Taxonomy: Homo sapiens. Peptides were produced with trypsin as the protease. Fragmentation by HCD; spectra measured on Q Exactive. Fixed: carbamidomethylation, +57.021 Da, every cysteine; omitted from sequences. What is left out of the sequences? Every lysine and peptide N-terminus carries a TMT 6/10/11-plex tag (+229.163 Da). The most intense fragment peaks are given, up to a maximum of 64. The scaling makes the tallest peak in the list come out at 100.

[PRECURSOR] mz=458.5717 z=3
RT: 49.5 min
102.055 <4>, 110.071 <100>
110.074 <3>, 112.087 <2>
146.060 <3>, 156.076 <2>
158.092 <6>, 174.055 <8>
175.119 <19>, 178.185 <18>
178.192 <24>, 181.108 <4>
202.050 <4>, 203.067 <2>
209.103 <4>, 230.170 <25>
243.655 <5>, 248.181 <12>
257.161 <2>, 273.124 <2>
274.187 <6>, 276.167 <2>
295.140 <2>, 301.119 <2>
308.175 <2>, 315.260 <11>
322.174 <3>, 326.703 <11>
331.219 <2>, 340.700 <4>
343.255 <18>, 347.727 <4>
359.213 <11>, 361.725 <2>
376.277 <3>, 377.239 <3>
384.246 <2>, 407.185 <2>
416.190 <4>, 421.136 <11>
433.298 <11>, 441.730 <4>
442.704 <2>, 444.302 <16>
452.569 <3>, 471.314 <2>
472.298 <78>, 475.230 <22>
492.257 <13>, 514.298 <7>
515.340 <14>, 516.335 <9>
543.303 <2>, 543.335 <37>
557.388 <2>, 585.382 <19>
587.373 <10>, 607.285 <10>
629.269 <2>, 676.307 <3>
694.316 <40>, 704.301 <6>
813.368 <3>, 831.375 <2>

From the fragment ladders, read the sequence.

The neutral mass is 1372.693 Da for the 3+ precursor at m/z 458.5717.

y ladder, read from the C-terminal end, beginning with water plus a proton (19.018):
y1 175.119: +156.101 = R
y2 274.187: +99.068 = V
y(n) 492.257: +218.070 = a gap that could be A + M(+15.99), or M + S
y(n) 607.285: +115.028 = D
y(n) 694.316: +87.031 = S
y(n) 831.375: +137.059 = H
Final y -> MH+: 542.33 = a gap, not read here

b ions read from the N-terminal end; the starting point is a proton (1.007):
b1 343.255: +342.248 = L/I with the terminal +229.16
b2 472.298: +129.043 = E
b3 543.335: +71.037 = A

Reading, N- to C-terminus: LEAHSD[218.070]VR (unresolved stretches are given as masses). Leu and Ile weigh the same, so both are written L.

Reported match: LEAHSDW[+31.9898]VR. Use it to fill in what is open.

218.070: W[+31.9898], 218.069 by calculation
Whole peptide: calculated 1372.694 Da, measured 1372.693.

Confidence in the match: high
Ions assigned:
102.06: immonium E
110.07: immonium H
112.09: immonium R-NH3
158.09: y_1-NH3
175.12: y_1
181.11: int AH-CO
203.07: int SD
209.10: int AH
230.17: whole tag
257.16: y_2-NH3
274.19: y_2
295.14: y_4-H2O(2+)
315.26: a_1
340.70: b_4(2+)
343.26: b_1
407.19: y_6-H2O(2+)
416.19: y_6(2+)
421.14: int SDW[+31.9898]
441.73: b_6(2+)
442.70: y_7-H2O(2+)
444.30: a_2
452.57: prec-H2O(3+)
472.30: b_2
475.23: y_3-NH3
492.26: y_3
515.34: a_3
543.34: b_3
607.29: y_4
676.31: y_5-H2O
694.32: y_5
813.37: y_6-H2O
831.38: y_6